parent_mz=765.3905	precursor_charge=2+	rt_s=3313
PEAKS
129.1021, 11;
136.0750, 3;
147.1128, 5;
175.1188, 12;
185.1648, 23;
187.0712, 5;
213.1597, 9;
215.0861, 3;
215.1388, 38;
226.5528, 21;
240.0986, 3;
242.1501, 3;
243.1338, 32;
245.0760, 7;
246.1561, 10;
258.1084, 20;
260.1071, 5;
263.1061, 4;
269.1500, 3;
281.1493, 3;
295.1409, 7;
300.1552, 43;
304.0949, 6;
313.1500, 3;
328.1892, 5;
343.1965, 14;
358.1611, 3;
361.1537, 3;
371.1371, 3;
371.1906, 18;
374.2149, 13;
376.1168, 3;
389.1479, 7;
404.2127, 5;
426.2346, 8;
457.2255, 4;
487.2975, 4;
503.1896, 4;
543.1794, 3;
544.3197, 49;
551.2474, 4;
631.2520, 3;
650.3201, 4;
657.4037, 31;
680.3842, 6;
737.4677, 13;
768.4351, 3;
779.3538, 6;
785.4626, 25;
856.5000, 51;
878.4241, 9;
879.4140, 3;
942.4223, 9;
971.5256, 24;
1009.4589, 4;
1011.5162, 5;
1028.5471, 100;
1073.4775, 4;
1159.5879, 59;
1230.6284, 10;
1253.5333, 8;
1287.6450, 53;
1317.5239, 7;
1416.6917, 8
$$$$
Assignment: IEGAMGDAQIGLQAR
Conf.: near certain
Mods: none
Elemental formula: C63H108N20O22S
Calculated mass: 1528.7668 Da
Precursor error: -0.2 ppm
Share of listed intensity explained: 75%
Backbone bonds with an ion: 14 of 14
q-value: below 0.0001
Source protein: Protein RecA (recA, H9UDW4)
Taxon: Fervidobacterium pennivorans
Precursor neutral mass: 1528.766 Da
Residues the ladder does not order: none
Fragment annotation:
175.1188,y1+
246.1561,y2+
374.2149,y3+
487.2975,y4+
544.3197,y5+
657.4037,y6+
785.4626,y7+
856.5000,y8+
971.5256,y9+
1028.5471,y10+
1159.5879,y11+
1230.6284,y12+
1287.6450,y13+
1416.6917,y14+
243.1338,b2+
300.1552,b3+
371.1906,b4+
768.4351,y7-NH3+
1011.5162,y10-NH3+
215.1388,a2+
343.1965,a4+
187.0712,internal EG
240.0986,internal EGA-H2O
242.1501,internal QI
258.1084,internal EGA
260.1071,internal GAM
304.0949,internal MGD
389.1479,internal EGAM

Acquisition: The sample was taken from Fervidobacterium pennivorans DSM 9078. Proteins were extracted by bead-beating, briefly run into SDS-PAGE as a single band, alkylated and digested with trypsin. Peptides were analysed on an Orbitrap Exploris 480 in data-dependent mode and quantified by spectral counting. Recorded for this sample: strain: DSM 9078; genome: CP003260. Protease used: trypsin. The peptides were measured on Orbitrap Exploris 480.